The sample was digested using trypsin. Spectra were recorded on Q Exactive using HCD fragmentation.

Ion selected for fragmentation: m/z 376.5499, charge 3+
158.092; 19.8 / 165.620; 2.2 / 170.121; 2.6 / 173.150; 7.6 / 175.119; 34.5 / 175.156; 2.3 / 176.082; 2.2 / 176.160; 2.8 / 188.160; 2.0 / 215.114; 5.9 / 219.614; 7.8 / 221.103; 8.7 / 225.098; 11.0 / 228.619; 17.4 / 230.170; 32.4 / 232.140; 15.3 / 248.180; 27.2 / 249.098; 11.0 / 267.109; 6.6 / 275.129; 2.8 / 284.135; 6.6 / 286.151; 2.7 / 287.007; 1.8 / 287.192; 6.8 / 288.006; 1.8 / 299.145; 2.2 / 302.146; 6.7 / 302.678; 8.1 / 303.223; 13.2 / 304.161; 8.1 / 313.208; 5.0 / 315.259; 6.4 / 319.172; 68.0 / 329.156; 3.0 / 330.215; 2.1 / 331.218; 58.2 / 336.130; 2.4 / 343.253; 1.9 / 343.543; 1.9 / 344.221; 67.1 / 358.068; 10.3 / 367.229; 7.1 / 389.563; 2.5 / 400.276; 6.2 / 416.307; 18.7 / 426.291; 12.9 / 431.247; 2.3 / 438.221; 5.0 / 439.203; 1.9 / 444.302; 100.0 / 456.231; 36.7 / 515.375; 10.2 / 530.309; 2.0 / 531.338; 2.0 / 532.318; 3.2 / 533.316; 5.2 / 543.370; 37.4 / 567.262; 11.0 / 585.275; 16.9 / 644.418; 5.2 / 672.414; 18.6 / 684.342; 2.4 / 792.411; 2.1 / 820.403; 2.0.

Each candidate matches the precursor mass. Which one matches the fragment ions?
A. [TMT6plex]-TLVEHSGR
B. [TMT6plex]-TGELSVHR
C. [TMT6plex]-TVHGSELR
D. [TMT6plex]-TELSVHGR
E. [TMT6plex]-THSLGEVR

Choice A ([TMT6plex]-TLVEHSGR). Matching the b and y ions to the spectrum gives 11 for A, 2 for B, 2 for C, 3 for D and 2 for E.

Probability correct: 99%
Fragment annotation: 175.119: y1+, 232.140: y2+, 319.172: y3+, 456.231: y4+, 228.619: y4++, 585.275: y5+, 684.342: y6+, 331.218: b1+, 444.302: b2+, 543.370: b3+, 672.414: b4+, 158.092: y1-NH3+, 215.114: y2-NH3+, 302.146: y3-NH3+, 438.221: y4-H2O+, 439.203: y4-NH3+, 219.614: y4-H2O++, 567.262: y5-H2O+, 284.135: y5-H2O++, 426.291: b2-H2O+, 303.223: a1+, 416.307: a2+, 515.375: a3+, 644.418: a4+, 225.098: int HS, 249.098: int EH-H2O, 267.109: int EH, 230.170: tag ion